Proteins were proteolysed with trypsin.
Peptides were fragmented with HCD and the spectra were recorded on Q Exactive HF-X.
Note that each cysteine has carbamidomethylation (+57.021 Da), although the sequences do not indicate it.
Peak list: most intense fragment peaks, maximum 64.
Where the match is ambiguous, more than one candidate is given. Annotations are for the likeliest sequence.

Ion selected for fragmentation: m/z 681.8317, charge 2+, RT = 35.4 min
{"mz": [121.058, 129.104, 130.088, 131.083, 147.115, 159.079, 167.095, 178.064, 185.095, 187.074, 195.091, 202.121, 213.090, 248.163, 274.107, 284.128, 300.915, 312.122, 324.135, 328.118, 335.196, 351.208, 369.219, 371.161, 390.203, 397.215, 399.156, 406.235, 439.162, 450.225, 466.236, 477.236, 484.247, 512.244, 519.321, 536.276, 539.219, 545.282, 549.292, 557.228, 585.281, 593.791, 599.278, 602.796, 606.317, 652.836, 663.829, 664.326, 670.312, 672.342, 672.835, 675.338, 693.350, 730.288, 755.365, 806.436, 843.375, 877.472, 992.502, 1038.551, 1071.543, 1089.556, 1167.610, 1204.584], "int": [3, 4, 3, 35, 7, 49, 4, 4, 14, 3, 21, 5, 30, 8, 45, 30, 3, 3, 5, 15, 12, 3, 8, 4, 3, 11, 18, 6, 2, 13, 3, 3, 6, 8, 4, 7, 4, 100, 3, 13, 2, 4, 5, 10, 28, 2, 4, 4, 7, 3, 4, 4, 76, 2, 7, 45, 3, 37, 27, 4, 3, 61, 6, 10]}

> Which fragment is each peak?
y1-H2O (129.104), y1-NH3 (130.088), a2 (131.083), y1 (147.115), b2 (159.079), DP-CO internal (185.095), AD internal (187.074), DP internal (213.090), y2 (248.163), b3 (274.107), ADP internal (284.128), DPD internal (328.118), y3 (335.196), b4 (371.161), PDAL internal (397.215), ADPD internal (399.156), y4 (450.225), PDALS internal (484.247), y11-H2O 2+ (536.276), b6-H2O (539.219), y11 2+ (545.282), y5 (549.292), b6 (557.228), y12-H2O 2+ (593.791), y12 2+ (602.796), y6 (606.317), b7 (670.312), y7-H2O (675.338), y7 (693.350), y8 (806.436), y9 (877.472), y10 (992.502), y11-H2O (1071.543), y11 (1089.556), y12 (1204.584)

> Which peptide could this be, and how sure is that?
SADPDALSGVDSTK - almost certain
Likely co-fragmented peptide: GHEDYQIIGTTK/2 at m/z 681.35, with b2 (195.091), b3 (324.135), y4 (406.235), b4 (439.162), y5 (519.321), b6 (730.288), b7 (843.375), y10 (1167.610)